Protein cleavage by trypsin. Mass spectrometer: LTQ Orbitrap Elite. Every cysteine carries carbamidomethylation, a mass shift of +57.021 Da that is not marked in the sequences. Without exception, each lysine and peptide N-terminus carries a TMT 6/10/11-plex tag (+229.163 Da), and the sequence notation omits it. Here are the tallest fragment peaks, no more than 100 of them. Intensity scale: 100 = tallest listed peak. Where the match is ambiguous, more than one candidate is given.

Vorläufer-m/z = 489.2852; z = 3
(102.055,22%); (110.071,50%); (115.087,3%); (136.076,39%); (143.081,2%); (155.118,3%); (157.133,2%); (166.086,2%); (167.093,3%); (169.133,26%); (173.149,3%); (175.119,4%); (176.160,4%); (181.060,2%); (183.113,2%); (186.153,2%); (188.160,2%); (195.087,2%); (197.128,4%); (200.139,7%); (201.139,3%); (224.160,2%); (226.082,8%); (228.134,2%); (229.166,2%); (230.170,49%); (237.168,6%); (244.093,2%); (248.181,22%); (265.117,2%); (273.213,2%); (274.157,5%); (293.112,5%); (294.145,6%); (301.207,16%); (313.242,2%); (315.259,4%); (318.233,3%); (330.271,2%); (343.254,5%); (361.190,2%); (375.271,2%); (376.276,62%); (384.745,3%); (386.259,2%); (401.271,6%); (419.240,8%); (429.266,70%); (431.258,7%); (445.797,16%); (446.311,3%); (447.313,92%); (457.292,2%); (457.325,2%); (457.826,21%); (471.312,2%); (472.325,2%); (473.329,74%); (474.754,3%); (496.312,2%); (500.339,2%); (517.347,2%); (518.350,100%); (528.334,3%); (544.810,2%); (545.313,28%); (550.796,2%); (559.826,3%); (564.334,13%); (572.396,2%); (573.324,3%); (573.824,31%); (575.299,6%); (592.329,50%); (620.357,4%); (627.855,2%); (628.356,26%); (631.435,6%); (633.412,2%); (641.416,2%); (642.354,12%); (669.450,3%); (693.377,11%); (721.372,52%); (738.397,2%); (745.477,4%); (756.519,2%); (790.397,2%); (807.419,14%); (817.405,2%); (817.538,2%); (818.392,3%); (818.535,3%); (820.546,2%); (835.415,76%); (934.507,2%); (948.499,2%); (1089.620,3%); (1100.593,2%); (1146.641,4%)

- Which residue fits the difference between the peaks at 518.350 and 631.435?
  The match is leucine or isoleucine (L/I): gap 113.085, residue mass 113.084.

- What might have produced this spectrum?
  {"AQYENIAAK": "near certain"}

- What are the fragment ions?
  immonium E at 102.055, internal-AA-CO at 115.087, immonium Y at 136.076, internal-AA at 143.081, internal-NI-CO at 200.139, y2++ at 224.160, internal-EN-H2O at 226.082, internal-NI at 228.134, cleaved tag at 230.170, internal-EN at 244.093, internal-YE-CO at 265.117, a1 at 273.213, internal-YE at 293.112, b1 at 301.207, y1 at 376.276, a2 at 401.271, b2 at 429.266, y2 at 447.313, y3-H2O at 500.339, y3 at 518.350, a3 at 564.334, b3-NH3 at 575.299, b3 at 592.329, y4 at 631.435, a4 at 693.377, b4 at 721.372, y5 at 745.477, a5 at 807.419, b5-H2O at 817.405, b5-NH3 at 818.392, b5 at 835.415, b6 at 948.499

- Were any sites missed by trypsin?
  No.

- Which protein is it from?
  Peripherin (Prph, P21807), residues 267 to 275 (not unique: other genes encoding it, 1).

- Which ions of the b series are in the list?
  b1, b2, b3, b4, b5 and b6.

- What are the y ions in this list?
  y1, y2, y3, y4 and y5.